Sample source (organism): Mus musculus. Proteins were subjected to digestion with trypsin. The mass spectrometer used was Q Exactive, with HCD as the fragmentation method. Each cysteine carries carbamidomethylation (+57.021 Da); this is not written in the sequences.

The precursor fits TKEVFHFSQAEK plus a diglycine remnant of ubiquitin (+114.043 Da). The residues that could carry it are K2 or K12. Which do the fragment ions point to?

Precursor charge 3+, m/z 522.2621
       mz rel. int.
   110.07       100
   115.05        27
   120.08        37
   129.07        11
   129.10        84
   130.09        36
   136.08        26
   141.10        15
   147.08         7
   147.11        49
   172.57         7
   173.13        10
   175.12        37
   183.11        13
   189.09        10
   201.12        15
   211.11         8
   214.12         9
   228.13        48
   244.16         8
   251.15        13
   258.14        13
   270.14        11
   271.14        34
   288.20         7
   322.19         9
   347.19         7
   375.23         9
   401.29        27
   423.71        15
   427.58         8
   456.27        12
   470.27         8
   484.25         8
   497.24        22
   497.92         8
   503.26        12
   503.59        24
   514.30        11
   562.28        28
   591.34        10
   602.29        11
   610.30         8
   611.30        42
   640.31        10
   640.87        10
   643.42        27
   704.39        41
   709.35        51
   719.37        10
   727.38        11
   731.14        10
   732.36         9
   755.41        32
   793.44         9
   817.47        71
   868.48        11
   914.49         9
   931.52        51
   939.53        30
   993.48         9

The site of modification is K2; the peptide is TK(gg)EVFHFSQAEK. y1 at 147.11, y10++ at 611.30 and y6 at 709.35 can be explained by K2 but not by K12.

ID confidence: 0.99
Identified fragments:
immonium H	110.07
immonium F	120.08
y1-H2O	129.10
y1-NH3	130.09
y1	147.11
y2-H2O	258.14
y3	347.19
y7++	423.71
y8++	497.24
y5	562.28
y10-H2O++	602.29
y10++	611.30
y6	709.35
b5	719.37
y11++	732.36
y8	993.48